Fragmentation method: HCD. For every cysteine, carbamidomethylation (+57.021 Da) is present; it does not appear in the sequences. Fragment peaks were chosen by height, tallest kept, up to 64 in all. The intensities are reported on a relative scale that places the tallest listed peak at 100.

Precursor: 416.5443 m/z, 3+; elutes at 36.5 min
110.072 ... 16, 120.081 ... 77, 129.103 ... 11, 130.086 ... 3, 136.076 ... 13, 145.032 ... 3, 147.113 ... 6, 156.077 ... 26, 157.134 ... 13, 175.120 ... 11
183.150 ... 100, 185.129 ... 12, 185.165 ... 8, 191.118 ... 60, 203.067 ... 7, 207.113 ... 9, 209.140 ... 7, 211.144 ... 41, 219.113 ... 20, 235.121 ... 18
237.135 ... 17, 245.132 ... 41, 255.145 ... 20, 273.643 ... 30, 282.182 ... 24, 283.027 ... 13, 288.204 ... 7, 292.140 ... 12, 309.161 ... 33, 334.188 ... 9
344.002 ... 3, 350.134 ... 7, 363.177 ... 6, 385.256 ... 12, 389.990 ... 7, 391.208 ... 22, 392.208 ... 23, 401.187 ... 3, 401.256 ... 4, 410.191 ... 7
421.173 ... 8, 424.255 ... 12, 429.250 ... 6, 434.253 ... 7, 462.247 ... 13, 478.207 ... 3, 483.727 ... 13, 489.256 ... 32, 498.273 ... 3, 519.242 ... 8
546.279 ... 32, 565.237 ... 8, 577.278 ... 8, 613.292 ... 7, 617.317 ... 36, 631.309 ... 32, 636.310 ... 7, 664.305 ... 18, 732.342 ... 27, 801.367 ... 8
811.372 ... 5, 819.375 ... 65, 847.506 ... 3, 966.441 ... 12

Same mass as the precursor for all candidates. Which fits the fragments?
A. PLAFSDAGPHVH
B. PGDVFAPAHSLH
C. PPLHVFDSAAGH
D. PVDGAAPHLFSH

PLAFSDAGPHVH, listed as A. Ion matches (b and y): 19 for A, 1 for B, 1 for C and 1 for D.

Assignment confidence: secure
Labelled peaks: 110.072: imm. H, 120.081: imm. F, 156.077: y1, 157.134: int(LA-CO), 183.150: a2, 185.129: int(LA), 191.118: int(AF-CO), 203.067: int(SD), 211.144: b2, 219.113: int(AF), 235.121: int(PH), 237.135: y2-H2O, 245.132: y4²⁺, 255.145: y2, 273.643: y5²⁺, 282.182: b3, 292.140: int(GPH), 309.161: y6²⁺, 334.188: int(PHV), 350.134: int(FSD), 363.177: int(AGPH), 391.208: int(GPHV), 392.208: y3, 401.187: y8-H2O²⁺, 401.256: a4, 410.191: y8²⁺, 421.173: int(AFSD), 429.250: b4, 483.727: y9²⁺, 489.256: y4, 498.273: b5-H2O, 519.242: y10²⁺, 546.279: y5, 617.317: y6, 631.309: b6, 732.342: y7, 801.367: y8-H2O, 819.375: y8, 966.441: y9